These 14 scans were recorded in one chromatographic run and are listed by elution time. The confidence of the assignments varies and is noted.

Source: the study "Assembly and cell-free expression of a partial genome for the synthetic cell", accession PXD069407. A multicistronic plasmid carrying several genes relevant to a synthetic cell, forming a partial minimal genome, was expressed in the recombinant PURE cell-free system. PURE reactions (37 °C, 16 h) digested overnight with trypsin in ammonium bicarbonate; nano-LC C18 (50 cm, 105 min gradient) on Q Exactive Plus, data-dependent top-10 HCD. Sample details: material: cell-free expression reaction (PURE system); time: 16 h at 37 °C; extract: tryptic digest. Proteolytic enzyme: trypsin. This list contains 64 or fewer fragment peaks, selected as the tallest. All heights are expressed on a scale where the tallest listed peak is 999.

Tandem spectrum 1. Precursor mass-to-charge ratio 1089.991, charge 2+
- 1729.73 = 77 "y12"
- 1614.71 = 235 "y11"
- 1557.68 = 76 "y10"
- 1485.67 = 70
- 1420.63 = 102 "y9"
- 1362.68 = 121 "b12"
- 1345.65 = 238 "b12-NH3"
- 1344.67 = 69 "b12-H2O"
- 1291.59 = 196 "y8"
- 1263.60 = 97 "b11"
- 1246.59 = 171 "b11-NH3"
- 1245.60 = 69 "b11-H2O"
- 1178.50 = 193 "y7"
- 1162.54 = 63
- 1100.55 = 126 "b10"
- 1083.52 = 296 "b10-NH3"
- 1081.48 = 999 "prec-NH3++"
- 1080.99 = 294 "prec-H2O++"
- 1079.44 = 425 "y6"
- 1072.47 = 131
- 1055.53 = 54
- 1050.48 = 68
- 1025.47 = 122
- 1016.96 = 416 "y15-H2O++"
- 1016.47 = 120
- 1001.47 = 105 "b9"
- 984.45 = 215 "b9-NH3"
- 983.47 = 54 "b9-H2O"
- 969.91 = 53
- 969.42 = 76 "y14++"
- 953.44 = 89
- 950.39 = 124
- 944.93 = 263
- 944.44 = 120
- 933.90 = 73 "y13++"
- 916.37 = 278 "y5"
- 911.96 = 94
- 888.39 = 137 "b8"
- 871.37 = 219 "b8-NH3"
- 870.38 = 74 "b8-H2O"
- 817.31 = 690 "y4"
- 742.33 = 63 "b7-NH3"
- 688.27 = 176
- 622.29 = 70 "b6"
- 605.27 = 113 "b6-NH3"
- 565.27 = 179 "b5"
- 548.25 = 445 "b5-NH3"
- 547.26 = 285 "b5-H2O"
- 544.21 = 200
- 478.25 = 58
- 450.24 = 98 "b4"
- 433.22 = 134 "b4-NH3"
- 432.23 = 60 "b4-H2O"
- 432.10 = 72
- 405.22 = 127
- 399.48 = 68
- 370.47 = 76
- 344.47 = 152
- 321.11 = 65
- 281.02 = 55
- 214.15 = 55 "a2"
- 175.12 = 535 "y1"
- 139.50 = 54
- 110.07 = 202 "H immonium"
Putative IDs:
- QLAHDGHELVYVPC[Glutathione]HR: highly likely, 85%
Molecular formula: C92H139N29O29S2 | Monoisotopic mass: 2177.9735 Da | Protein match: Glycerol-3-phosphate acyltransferase (plsB, P58130)

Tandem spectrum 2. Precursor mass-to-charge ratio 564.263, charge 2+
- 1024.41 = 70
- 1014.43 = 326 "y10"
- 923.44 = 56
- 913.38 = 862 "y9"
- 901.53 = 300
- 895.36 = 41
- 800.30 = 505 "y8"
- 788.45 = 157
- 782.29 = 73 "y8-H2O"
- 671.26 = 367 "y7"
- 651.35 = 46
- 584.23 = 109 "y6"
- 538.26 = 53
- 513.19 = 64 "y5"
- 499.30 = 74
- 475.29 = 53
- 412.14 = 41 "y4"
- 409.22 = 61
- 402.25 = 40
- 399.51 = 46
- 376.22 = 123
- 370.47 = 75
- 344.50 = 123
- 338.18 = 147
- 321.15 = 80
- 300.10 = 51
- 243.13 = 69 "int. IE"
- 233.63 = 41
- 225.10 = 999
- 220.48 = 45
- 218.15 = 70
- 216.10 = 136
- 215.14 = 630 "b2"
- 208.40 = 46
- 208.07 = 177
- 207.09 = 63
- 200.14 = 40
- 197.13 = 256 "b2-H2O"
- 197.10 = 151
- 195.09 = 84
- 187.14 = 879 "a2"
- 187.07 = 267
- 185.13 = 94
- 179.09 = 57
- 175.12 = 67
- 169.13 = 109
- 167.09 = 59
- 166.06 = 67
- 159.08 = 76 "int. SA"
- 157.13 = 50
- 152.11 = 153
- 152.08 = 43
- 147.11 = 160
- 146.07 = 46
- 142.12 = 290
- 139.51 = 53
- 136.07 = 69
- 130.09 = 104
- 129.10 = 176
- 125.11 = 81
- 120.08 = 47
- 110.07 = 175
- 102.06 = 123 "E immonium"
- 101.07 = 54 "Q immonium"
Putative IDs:
- LTIESATQGEG, carrying a sodium ion in place of a proton (+21.982 Da) at an undetermined site: highly likely, 90%
Protein match: Glycerol-3-phosphate acyltransferase (plsB, P58130)

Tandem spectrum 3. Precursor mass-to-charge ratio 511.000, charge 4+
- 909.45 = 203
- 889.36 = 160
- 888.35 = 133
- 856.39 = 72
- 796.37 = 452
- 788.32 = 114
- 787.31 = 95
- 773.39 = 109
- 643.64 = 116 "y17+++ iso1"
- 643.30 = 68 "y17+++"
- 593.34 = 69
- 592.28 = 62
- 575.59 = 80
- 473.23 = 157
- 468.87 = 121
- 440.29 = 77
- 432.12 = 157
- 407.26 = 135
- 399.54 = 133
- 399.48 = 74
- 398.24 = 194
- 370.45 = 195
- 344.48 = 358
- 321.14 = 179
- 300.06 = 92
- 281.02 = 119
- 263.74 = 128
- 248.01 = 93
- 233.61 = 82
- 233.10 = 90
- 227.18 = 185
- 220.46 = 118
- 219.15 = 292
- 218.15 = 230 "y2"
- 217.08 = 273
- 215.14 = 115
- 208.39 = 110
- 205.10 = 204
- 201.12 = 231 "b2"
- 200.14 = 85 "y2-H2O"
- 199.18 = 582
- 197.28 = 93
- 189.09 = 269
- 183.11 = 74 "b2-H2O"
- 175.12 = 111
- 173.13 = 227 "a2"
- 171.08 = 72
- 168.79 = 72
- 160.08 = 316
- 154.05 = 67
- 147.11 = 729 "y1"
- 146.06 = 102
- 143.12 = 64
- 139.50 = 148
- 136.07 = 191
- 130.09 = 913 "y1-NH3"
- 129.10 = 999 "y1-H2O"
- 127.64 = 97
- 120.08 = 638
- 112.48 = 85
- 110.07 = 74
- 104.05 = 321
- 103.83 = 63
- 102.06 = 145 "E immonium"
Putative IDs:
- ISELSEGQIDTLRDEVAK plus a calcium ion in place of two protons (+37.947 Da), site not determined: about even, 40%

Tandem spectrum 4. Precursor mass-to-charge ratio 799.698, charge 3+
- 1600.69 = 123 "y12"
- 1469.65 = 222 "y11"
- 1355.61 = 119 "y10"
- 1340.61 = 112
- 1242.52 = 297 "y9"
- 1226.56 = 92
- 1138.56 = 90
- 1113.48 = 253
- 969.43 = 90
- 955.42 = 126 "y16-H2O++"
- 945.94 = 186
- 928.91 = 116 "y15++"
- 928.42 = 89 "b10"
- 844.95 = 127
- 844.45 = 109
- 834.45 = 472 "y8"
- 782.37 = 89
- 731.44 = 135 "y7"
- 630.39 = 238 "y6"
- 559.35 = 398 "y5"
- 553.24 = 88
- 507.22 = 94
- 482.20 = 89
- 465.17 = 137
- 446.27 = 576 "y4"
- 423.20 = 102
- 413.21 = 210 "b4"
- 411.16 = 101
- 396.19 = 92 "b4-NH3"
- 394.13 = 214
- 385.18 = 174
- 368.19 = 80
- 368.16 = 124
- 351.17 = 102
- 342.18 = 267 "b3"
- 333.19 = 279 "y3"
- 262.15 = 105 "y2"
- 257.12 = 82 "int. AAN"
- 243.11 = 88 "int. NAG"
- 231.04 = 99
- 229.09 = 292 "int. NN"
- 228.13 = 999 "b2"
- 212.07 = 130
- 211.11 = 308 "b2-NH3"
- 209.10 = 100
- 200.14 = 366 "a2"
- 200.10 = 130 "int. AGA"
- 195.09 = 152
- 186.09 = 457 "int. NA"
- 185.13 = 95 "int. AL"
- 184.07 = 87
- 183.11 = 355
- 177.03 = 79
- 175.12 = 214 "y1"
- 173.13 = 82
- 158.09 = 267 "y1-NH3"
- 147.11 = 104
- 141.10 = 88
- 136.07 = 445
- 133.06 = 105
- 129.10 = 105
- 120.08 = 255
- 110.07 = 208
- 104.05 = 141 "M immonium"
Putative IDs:
- INNAGAANAMNLC[Glutathione]CTALLASR: highly likely, 90%
Molecular formula: C94H161N31O34S4 | Monoisotopic mass: 2396.0705 Da | Protein match: Glycerol-3-phosphate acyltransferase (plsB, P58130)

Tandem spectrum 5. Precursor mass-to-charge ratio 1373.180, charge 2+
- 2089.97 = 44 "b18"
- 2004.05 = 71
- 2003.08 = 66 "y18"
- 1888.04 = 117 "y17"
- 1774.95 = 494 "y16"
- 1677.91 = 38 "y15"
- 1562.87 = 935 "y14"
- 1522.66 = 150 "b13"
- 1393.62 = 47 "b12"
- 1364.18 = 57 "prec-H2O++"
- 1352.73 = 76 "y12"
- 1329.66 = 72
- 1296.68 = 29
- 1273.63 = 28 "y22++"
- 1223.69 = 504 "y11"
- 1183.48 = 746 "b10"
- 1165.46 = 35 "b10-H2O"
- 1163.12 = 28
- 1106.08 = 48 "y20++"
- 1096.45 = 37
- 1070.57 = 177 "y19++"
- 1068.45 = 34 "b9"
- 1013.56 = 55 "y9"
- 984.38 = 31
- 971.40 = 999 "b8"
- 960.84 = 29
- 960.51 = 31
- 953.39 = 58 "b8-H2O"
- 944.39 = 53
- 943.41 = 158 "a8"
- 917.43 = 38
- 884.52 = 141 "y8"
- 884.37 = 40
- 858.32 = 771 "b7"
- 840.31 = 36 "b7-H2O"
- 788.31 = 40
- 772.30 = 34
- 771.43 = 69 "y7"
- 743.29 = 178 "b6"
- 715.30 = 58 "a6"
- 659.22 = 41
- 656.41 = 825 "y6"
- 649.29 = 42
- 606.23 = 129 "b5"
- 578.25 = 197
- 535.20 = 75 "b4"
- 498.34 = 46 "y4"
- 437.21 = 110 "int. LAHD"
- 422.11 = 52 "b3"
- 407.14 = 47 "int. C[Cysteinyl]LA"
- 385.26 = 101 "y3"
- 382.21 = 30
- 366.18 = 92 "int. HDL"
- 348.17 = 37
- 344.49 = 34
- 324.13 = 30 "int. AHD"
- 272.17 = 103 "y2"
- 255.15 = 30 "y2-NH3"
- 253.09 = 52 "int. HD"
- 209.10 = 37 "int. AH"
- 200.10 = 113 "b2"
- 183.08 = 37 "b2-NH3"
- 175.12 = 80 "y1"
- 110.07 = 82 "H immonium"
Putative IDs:
- AQC[Cysteinyl]LAHDLPDPLEPLEIDGTLLPR: highly likely, 90%
Molecular formula: C119H193N31O39S2 | Monoisotopic mass: 2744.3513 Da | Protein match: Glycerol-3-phosphate acyltransferase (plsB, P58130)

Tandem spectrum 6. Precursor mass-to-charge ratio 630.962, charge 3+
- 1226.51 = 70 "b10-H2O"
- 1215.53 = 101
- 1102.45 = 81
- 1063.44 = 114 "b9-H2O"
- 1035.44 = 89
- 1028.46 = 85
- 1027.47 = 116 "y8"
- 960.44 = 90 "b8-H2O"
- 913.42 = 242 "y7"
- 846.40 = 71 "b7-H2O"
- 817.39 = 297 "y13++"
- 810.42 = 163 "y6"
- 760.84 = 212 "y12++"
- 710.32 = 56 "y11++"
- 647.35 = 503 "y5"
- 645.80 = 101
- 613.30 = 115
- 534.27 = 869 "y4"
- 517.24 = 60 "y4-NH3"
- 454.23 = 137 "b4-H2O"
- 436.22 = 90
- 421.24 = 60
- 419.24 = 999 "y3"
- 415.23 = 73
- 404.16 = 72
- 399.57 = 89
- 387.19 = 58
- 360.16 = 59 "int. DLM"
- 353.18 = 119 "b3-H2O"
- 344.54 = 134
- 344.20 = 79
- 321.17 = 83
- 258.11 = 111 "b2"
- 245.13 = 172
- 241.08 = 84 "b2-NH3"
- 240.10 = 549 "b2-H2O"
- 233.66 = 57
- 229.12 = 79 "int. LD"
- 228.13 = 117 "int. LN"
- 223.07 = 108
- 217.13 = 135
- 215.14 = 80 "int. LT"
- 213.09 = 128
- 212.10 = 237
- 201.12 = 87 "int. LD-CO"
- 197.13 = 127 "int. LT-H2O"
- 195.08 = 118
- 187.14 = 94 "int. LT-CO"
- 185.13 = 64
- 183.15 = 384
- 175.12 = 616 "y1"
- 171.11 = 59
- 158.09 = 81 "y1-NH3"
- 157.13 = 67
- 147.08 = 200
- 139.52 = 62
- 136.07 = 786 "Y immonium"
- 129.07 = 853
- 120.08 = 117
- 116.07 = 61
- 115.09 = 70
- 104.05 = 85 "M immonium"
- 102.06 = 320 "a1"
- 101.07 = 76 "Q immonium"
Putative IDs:
- EQLTEQLNCYLDLMR, carrying a sodium ion in place of a proton (+21.982 Da) at an undetermined site: highly likely, 90%
Protein match: Glycerol-3-phosphate acyltransferase (plsB, P58130)

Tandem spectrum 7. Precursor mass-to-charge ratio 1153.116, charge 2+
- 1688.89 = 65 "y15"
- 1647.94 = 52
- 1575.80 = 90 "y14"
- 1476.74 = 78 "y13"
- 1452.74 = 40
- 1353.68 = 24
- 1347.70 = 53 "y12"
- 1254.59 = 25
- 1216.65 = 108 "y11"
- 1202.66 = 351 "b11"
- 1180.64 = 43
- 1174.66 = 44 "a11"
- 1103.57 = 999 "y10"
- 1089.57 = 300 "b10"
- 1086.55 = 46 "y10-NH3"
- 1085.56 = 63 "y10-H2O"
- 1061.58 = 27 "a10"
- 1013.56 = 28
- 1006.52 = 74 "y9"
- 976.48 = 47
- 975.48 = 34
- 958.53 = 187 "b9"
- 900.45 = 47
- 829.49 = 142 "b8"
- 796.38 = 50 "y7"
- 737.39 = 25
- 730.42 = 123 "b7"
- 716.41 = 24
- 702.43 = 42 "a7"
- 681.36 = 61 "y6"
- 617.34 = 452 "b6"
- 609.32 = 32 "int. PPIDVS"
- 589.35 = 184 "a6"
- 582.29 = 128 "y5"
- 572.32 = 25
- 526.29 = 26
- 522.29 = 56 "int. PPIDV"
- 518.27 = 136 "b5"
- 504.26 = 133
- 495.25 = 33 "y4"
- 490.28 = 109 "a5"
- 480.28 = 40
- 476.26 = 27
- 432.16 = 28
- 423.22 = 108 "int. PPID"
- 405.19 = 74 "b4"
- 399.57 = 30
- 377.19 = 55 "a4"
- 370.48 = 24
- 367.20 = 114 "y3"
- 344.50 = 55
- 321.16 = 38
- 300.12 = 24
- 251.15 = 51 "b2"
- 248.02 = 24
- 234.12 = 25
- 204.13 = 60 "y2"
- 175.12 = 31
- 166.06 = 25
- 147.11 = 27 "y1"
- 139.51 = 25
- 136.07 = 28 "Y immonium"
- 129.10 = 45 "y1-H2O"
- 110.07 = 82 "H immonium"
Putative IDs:
- LHN[Ammonia-loss]GLVIVEMLPPIDVSQYGK: more likely than not, 70%

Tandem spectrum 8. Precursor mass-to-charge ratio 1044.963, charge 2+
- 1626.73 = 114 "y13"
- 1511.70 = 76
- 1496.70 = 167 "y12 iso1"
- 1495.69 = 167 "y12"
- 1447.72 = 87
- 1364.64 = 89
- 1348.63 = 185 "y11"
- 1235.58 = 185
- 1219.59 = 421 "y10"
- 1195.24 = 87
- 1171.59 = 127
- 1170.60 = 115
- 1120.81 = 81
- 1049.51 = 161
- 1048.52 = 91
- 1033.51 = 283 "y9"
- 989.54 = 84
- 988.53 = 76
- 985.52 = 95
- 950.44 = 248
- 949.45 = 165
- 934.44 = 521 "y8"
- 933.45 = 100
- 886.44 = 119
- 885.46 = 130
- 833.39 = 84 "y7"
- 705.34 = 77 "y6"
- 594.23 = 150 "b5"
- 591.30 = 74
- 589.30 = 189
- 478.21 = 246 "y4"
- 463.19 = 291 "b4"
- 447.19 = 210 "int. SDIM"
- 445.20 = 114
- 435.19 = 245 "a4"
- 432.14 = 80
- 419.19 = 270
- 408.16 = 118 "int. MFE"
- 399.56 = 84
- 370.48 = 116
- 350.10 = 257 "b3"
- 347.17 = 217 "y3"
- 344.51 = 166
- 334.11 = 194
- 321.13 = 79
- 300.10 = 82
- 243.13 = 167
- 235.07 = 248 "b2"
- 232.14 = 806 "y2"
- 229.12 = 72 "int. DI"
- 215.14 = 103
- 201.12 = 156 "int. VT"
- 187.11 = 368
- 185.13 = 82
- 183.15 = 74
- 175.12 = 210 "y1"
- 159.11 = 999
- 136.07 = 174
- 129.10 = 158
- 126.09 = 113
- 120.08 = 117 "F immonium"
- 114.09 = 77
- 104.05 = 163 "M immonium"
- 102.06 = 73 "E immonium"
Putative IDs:
- M[Oxidation]SDIMFEWVTQNIMN[Deamidated]GR: almost certain, 98%
Molecular formula: C89H137N23O29S3 | Monoisotopic mass: 2087.9115 Da | Protein match: CDP-diacylglycerol--serine O-phosphatidyltransferase PssA (pssA, P23830)

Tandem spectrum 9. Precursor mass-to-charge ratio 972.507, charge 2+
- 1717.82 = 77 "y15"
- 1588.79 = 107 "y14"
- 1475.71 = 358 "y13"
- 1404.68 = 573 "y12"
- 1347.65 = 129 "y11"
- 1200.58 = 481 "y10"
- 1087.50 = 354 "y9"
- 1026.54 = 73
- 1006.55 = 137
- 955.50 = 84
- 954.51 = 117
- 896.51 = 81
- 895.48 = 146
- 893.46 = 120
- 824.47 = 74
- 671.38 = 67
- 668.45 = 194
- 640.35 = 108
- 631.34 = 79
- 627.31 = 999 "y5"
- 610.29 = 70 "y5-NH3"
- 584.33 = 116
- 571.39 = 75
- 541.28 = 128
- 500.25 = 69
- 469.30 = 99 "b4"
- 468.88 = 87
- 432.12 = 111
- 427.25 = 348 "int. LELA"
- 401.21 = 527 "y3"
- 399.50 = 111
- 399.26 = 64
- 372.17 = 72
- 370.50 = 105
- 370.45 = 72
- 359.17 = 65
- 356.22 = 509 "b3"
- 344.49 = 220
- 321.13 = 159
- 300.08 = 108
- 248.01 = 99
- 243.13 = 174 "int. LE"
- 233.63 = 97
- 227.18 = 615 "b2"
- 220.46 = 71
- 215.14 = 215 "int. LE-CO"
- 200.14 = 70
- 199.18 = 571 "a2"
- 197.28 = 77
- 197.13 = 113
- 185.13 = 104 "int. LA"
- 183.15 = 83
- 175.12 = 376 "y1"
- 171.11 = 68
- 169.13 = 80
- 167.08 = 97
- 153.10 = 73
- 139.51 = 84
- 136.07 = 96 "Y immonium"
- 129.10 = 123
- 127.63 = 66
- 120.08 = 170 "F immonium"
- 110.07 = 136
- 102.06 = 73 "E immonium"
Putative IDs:
- ILELAGFLD[Dehydrated]SYIPEPER: more likely than not, 80%
- ILELAGFLDS[Dehydrated]YIPEPER: less likely, 5%
The fragments leave the site open.
Protein match: Elongation factor Tu (tufA, P0A6N3)

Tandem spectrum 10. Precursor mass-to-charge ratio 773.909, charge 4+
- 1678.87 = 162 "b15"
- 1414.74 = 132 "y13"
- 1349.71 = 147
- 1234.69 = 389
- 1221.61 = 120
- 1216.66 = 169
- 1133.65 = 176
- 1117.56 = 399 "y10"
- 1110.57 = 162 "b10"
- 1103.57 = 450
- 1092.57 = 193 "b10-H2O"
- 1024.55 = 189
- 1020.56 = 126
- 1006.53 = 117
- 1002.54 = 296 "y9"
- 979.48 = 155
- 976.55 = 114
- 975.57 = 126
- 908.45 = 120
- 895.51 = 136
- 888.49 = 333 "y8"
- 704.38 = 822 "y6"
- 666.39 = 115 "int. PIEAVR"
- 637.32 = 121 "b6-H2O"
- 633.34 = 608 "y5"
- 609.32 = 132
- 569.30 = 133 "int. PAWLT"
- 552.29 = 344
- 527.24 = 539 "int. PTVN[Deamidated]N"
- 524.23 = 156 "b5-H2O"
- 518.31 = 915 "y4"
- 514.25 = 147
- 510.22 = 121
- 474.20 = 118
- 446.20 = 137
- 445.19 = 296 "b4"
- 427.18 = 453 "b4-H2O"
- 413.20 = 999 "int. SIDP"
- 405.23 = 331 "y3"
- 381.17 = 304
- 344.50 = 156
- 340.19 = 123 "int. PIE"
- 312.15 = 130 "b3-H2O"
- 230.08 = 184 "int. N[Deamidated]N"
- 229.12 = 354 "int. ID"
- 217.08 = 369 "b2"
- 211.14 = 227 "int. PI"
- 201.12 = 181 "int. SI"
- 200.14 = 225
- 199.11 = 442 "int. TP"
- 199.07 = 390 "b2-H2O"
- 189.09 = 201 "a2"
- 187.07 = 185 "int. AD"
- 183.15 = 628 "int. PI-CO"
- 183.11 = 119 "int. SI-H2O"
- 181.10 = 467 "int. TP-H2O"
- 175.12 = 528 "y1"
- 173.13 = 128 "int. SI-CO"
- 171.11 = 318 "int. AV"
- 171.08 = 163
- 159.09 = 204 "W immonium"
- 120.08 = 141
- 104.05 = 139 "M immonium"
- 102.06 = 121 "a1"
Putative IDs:
- ESIDPIEAVRPAWLTPTVN[Deamidated]NIAADLMVR: more likely than not, 80%
- ESIDPIEAVRPAWLTPTVNN[Deamidated]IAADLMVR: less likely, 5%
The fragments leave the site open.
Protein match: Glycerol-3-phosphate acyltransferase (plsB, P58130)

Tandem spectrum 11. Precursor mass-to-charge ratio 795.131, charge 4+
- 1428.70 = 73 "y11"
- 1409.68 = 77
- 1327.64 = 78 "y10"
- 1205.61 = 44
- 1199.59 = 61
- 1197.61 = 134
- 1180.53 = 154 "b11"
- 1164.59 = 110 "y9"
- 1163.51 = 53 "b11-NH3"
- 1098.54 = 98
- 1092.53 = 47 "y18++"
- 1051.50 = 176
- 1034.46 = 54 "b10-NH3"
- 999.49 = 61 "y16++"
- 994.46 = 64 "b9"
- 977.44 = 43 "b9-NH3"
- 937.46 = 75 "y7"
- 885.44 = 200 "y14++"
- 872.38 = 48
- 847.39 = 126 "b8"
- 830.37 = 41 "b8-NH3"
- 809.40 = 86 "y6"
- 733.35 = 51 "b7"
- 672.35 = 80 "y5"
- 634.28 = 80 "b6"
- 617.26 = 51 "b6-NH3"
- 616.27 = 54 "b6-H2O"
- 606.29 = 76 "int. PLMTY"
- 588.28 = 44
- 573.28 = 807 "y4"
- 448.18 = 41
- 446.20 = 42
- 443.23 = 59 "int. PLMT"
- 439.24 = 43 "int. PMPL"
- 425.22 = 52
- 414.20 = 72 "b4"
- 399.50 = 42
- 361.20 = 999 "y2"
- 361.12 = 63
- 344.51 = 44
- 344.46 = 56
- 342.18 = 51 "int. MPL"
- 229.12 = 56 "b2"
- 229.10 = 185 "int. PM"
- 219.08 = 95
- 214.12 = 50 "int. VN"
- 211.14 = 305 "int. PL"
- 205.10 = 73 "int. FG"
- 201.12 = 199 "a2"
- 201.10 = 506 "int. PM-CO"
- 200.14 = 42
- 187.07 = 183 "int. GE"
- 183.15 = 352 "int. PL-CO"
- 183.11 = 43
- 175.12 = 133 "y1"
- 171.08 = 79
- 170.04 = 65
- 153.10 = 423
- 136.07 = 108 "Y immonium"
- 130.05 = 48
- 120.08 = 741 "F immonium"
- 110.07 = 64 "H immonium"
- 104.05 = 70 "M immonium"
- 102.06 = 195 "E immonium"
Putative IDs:
- N[Deamidated]LGQGYVNFGEPMPLMTYLNQHVPDWR: highly likely, 95%
Molecular formula: C144H209N37O41S2 | Monoisotopic mass: 3176.4848 Da | Protein match: Glycerol-3-phosphate acyltransferase (plsB, P58130)

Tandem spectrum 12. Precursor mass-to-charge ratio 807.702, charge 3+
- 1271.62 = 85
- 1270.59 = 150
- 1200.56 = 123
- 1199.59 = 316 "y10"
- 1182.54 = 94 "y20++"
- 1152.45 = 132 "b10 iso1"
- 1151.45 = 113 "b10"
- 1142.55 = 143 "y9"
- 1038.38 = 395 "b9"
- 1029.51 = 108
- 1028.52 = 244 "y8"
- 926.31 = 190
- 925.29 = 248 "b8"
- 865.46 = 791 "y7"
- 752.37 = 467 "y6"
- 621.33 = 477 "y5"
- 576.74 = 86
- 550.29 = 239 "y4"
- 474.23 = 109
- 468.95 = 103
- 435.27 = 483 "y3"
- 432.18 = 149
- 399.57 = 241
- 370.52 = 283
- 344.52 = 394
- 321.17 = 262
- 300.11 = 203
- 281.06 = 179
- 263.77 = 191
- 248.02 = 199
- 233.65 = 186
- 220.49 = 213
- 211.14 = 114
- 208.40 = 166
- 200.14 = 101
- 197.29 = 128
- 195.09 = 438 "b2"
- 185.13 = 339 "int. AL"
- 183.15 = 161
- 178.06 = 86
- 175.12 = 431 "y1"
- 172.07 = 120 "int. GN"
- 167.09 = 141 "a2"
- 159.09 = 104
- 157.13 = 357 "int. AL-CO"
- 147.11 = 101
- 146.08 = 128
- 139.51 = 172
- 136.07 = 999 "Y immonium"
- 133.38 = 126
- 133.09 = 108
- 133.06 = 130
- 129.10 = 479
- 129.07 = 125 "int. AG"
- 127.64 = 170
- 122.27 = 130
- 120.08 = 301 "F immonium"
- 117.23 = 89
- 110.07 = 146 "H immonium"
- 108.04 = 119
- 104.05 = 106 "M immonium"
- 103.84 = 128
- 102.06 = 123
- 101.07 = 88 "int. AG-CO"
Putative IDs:
- GHNYSLEALLAGNYLMADLFR + an iron(III) ion in place of three protons (+52.911 Da) (site open): highly likely, 90%
Protein match: Phosphatidylserine decarboxylase proenzyme (psd, P0A8K3)

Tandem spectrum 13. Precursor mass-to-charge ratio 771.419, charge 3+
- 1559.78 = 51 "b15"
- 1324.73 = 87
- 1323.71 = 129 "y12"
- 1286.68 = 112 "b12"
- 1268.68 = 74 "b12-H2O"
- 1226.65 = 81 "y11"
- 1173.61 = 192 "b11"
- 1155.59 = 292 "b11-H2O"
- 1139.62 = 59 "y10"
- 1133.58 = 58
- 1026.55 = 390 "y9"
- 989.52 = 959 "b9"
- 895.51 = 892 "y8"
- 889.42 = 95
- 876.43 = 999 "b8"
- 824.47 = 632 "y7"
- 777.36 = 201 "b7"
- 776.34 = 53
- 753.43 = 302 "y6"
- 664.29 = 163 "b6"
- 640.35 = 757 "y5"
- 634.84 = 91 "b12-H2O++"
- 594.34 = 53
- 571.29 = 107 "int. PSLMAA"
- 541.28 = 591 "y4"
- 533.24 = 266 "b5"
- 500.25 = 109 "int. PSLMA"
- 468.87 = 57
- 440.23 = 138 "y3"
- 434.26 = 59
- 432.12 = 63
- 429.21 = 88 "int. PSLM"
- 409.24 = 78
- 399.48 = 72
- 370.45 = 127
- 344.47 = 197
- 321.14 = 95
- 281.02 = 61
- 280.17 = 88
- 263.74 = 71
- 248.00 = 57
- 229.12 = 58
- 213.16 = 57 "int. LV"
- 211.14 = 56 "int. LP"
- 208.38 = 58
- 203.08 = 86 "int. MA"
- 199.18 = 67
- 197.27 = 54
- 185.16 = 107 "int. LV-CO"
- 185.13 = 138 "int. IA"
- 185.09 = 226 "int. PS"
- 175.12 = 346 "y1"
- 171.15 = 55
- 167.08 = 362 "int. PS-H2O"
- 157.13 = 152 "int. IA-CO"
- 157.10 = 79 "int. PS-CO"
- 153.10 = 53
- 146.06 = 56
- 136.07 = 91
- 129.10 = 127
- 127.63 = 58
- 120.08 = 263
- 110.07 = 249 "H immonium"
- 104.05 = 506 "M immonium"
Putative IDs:
- N[Ammonia-loss]NIAHMLVLPSLMAAIVTQHR: less likely, 35%
- NN[Ammonia-loss]IAHMLVLPSLMAAIVTQHR: less likely, 35%
The fragments leave the site open.

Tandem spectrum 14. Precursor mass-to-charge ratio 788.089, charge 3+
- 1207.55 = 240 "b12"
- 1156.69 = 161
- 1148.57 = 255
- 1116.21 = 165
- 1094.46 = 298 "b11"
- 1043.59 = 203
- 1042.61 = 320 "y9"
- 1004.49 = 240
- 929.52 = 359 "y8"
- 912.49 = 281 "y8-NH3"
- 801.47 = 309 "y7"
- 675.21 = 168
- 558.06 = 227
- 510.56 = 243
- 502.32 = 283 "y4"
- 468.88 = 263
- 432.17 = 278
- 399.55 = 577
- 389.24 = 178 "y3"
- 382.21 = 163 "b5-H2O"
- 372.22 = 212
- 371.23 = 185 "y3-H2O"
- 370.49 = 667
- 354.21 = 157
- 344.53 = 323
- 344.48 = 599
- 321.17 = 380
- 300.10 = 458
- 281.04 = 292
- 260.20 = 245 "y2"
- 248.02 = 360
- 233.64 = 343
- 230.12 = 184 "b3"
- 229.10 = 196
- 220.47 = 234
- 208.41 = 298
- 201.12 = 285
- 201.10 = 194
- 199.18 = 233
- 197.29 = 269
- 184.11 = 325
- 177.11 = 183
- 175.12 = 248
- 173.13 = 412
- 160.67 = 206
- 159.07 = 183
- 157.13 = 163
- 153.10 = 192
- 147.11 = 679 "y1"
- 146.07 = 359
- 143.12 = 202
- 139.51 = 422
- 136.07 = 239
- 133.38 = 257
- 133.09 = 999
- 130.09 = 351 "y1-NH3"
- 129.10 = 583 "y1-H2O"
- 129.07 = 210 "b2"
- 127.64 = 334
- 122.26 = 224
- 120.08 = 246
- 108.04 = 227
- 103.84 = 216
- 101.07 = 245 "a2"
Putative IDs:
- AGTGIDELLDAILLQAEVLELK, carrying a potassium ion in place of a proton (+37.956 Da) at an undetermined site: highly likely, 90%
Protein match: Translation initiation factor IF-2 (infB, P0A706)